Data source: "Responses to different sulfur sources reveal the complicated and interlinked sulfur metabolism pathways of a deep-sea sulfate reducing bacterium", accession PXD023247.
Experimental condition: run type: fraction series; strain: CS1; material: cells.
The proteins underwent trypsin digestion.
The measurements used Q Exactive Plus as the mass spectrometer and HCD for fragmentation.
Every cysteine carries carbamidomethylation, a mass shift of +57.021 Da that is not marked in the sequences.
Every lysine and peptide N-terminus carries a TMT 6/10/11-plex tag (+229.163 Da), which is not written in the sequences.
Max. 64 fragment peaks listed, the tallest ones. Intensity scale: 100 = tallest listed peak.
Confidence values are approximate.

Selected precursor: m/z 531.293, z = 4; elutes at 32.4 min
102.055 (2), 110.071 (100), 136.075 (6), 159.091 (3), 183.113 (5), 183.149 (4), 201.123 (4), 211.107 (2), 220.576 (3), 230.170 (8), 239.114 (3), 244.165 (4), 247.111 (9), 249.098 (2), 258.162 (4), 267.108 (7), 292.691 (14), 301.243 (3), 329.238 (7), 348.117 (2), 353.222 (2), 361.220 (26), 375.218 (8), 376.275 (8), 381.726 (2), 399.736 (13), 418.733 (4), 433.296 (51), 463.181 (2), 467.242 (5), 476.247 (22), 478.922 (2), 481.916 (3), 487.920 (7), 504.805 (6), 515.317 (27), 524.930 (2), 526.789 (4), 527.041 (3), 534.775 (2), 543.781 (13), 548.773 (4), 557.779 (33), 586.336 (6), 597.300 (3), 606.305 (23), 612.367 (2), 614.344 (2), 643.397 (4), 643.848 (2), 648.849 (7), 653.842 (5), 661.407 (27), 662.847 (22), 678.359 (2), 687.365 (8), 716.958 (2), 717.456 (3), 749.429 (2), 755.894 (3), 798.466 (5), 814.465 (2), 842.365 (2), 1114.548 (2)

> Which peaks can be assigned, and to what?
376.275 -> y1 | 433.296 -> y2 | 661.407 -> y4 | 798.466 -> y5 | 399.736 -> y5^2+ | 504.805 -> y7^2+ | 586.336 -> y8^2+ | 643.848 -> y9^2+ | 687.365 -> y10^2+ | 755.894 -> y11^2+ | 329.238 -> b1 | 515.317 -> b2 | 612.367 -> b3 | 749.429 -> b4 | 375.218 -> b4^2+ | 418.733 -> b5^2+ | 476.247 -> b6^2+ | 1114.548 -> b7 | 557.779 -> b7^2+ | 606.305 -> b8^2+ | 662.847 -> b9^2+ | 487.920 -> b10^3+ | 643.397 -> y4-H2O | 678.359 -> y10-H2O^2+ | 467.242 -> b6-H2O^2+ | 548.773 -> b7-H2O^2+ | 597.300 -> b8-H2O^2+ | 653.842 -> b9-H2O^2+ | 301.243 -> a1 | 526.789 -> precursor-H2O^4+ | 239.114 -> internal-HE-CO | 249.098 -> internal-HE-H2O | 267.108 -> internal-HE | 463.181 -> internal-SDYP | 102.055 -> Imm-E | 110.071 -> Imm-H | 136.075 -> Imm-Y | 159.091 -> Imm-W | 230.170 -> cleaved tag | 527.041 -> precursor-H2O^4+ M+1

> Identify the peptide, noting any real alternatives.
{"VWPHSDYPLHEVGK": "99%"}